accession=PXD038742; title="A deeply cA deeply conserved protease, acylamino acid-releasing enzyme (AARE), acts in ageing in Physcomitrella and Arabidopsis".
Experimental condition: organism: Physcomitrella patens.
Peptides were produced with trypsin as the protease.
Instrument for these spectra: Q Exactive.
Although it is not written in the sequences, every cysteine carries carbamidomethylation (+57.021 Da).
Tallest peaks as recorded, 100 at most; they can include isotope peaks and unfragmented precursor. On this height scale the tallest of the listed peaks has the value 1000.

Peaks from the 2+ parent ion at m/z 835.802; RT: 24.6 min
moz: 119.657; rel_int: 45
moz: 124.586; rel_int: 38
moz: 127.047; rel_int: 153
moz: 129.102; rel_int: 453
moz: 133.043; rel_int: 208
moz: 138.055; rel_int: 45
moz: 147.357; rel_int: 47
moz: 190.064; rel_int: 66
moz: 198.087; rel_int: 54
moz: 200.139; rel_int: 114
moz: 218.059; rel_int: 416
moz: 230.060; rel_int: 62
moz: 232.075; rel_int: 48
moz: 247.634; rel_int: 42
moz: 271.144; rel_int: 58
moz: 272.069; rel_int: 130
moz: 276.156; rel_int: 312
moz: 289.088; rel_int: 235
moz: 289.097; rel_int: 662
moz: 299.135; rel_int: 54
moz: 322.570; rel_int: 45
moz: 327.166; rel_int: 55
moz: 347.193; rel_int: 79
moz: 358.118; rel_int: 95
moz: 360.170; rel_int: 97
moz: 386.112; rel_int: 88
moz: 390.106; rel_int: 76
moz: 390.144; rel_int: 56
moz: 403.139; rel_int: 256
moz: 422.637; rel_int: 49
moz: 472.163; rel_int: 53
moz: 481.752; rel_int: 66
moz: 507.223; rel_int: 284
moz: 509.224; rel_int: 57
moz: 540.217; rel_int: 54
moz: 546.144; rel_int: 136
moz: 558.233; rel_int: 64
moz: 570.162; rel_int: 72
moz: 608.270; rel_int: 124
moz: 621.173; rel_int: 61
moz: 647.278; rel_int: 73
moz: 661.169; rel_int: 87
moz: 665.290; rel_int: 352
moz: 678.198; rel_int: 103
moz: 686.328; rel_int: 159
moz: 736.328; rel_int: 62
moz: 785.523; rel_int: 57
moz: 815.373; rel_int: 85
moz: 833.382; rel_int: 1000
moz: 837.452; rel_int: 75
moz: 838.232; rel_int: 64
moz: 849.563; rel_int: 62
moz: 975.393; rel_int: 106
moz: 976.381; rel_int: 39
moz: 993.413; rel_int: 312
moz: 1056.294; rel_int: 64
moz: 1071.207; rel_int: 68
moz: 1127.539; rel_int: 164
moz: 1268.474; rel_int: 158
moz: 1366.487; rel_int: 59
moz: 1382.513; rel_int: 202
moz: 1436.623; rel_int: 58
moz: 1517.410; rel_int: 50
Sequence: CGANCDCPAGTCAKE (high, 99%)
Chemical formula: C61H99N21O26S4; Calculated mass: 1669.5953 Da; Matched intensity: 66%; Cleavages seen: 11 of 14; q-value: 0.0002; Protein match: Uncharacterized protein (PHYPA_014087, A0A2K1JZL0)
Fragment annotation:
mz,ion
133.04,a1
190.06,a2
200.14,internal AK
218.06,b2
232.08,internal CA
276.16,y2
289.10,b3
327.17,internal PAGT
347.19,y3
360.17,internal CAK
386.11,b4-NH3
390.11,internal NCD
390.14,internal AGTC
403.14,b4
507.22,y4
546.14,b5-NH3
558.23,internal PAGTCA
608.27,y5
647.28,y6-H2O
661.17,b6-NH3
665.29,y6
678.20,b6
736.33,y7
815.37,y8-H2O
833.38,y8
838.23,b7
976.38,y9-NH3
993.41,y9
1268.47,y11
1382.51,y12